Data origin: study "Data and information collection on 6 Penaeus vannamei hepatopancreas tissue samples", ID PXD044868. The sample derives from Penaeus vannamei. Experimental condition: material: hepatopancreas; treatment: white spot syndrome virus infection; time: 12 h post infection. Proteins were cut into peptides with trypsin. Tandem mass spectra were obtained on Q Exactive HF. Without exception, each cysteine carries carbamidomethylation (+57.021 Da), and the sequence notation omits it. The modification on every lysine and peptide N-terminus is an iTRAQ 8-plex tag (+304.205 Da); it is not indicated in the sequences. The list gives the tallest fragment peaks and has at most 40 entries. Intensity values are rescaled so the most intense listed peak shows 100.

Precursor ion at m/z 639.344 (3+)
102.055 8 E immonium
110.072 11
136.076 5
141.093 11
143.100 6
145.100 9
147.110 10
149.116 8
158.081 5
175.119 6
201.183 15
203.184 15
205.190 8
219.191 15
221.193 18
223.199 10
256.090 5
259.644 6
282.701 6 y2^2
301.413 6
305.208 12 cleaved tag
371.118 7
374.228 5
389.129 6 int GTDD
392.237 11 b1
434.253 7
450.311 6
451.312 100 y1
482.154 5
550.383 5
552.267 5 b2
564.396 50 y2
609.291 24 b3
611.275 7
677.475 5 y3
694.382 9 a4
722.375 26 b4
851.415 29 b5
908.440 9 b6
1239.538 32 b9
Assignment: SCGLEGTDDLIK (99%)
Mods: only the fixed ones
Calculated monoisotopic mass: 1915.0182 Da
Source protein: cystathionine gamma-lyase (C7M84_006448, A0A423TEZ4)
Cleavage: one end was not made by the enzyme
Order not fixed by the main ion series: T7-D9